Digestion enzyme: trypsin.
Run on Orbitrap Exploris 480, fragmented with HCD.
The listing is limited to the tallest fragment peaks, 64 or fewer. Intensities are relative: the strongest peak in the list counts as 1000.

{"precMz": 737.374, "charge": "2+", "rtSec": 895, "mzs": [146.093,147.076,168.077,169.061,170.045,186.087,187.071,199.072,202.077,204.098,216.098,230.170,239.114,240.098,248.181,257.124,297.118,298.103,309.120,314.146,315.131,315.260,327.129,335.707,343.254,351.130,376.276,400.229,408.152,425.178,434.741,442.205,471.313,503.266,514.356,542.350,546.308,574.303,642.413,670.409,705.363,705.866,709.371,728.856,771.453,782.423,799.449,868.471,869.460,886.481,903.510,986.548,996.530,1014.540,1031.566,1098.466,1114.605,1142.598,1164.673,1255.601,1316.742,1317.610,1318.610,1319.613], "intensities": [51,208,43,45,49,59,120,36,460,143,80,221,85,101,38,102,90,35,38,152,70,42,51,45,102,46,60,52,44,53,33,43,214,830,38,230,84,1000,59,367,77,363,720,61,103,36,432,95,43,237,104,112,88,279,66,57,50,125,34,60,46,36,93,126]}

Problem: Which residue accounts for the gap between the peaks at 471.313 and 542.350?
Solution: It works out to 71.037, which fits alanine (A) (residue mass 71.037).

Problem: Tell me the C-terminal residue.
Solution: The residue is glutamine (Q).

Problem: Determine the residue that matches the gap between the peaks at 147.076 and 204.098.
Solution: Gap: 57.022 | Match: glycine (G) | Residue mass: 57.021

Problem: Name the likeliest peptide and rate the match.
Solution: [TMT6plex]-LQAQESQQQGQ
Reliability: 90%

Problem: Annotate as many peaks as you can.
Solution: 147.076: y1 +Q | 204.098: y2 +G | 343.254: b1 +[TMT6plex]-L | 471.313: b2 +Q | 542.350: b3 +A | 670.409: b4 +Q | 799.449: b5 +E | 886.481: b6 +S | 1014.540: b7 +Q | 1142.598: b8 +Q | 186.087: y2-H2O | 187.071: y2-NH3 | 314.146: y3-H2O | 315.131: y3-NH3 | 442.205: y4-H2O | 782.423: b5-NH3 | 868.471: b6-H2O | 869.460: b6-NH3 | 996.530: b7-H2O | 315.260: a1 | 514.356: a3 | 642.413: a4 | 771.453: a5 | 986.548: a7 | 1114.605: a8 | 230.170: intact tag

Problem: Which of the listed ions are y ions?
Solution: y1 and y2.

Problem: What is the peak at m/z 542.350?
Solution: m/z 542.350 is b3: the first 3 residues (LQA), charge 1+.

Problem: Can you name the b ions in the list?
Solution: b1, b2, b3, b4, b5, b6, b7 and b8.

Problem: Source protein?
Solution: Type VI secretion system contractile sheath protein TssC (AOB46_20800, A0A0N0IU16, Chryseobacterium indologenes), residues 5 to 15 (shared; other genes: 2).